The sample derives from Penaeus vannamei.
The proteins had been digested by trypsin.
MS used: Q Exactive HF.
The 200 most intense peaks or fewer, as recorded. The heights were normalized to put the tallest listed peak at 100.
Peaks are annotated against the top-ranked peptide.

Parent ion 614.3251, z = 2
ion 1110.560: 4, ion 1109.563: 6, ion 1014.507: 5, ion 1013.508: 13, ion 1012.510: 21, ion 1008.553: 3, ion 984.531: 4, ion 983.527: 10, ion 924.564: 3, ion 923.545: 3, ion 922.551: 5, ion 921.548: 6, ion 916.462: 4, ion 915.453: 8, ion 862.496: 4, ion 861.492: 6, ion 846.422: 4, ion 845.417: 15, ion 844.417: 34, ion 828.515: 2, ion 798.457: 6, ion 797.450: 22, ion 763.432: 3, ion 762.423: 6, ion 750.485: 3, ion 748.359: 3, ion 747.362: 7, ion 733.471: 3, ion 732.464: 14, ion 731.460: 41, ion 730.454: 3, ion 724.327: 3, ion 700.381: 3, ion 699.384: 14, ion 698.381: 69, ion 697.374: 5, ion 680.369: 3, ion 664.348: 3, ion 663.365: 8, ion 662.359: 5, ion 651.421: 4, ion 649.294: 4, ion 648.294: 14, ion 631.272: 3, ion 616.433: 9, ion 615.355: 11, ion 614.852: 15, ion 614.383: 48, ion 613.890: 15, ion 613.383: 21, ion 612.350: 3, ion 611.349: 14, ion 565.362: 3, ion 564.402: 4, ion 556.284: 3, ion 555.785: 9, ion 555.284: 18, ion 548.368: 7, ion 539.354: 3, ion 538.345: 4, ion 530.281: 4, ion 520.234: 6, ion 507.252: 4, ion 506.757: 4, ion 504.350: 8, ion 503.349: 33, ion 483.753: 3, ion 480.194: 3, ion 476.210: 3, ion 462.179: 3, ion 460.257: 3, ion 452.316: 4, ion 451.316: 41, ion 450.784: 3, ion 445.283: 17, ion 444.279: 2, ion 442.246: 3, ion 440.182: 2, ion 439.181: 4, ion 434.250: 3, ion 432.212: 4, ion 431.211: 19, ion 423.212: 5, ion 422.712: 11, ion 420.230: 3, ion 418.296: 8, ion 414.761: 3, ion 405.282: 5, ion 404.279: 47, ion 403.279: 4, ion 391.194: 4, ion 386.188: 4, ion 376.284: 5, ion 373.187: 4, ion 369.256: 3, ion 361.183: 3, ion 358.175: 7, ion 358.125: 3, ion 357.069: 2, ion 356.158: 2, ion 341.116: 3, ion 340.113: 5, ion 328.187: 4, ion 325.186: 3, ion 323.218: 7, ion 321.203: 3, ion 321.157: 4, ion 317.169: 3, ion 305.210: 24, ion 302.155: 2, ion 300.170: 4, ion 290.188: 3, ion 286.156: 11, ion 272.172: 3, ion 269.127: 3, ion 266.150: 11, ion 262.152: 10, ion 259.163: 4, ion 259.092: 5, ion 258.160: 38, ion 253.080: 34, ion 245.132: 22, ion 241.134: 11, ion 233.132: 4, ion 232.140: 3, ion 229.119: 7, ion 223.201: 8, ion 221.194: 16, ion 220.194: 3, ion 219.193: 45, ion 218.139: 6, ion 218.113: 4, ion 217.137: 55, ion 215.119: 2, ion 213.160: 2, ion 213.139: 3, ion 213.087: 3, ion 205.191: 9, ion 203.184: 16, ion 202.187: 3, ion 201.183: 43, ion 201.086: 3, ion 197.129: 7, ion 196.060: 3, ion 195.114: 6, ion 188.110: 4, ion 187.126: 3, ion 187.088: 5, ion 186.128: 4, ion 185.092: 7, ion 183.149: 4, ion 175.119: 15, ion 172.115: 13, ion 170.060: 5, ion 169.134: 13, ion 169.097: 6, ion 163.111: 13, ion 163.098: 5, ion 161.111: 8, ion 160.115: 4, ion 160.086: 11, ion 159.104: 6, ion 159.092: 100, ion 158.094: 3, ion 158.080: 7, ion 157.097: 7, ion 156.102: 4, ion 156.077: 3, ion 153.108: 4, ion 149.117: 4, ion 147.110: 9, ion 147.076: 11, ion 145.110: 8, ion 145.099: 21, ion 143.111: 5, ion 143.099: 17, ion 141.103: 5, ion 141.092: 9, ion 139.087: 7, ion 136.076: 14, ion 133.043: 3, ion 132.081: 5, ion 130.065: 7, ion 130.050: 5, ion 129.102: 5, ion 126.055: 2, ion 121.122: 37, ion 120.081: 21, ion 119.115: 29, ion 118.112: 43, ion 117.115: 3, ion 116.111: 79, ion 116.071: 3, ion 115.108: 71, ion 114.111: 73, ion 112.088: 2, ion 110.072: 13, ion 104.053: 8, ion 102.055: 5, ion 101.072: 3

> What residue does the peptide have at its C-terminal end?
K, lysine.

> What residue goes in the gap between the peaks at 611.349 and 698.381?
Observed difference: 87.032. Matching residue: serine (S). Residue mass: 87.032.

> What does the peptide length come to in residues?
Residues: 7.

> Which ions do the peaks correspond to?
y1 +K(+304.21) (451.316), y2 +C(+57.02) (611.349), y3 +S (698.381), y4 +V (797.450), y5 +W (983.527), b2 +MI (245.132), b3 +W (431.211), b4 +V (530.281), y3-H2O (680.369), y5-NH3^2 (483.753), a2 (217.137), int WVS (373.187), immonium M (104.053), immonium C(cam) (133.043), immonium W (159.092), tag reporter (114.111), tag reporter (115.108), tag reporter (116.111), tag reporter (117.115), tag reporter (118.112), tag reporter (119.115), tag reporter (121.122), a2 isotope (218.139), b3 isotope (432.212), y1 isotope (452.316), y2 isotope (612.350), y3 isotope (699.384), y3 2nd isotope (700.381), y4 isotope (798.457), y5 isotope (984.531)

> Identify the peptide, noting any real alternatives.
1) MIWVSC(+57.02)K(+304.21) | confident

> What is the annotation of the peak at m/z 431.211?
The signal at m/z 431.211 is annotated b3: the first 3 residues (MIW), charge 1+.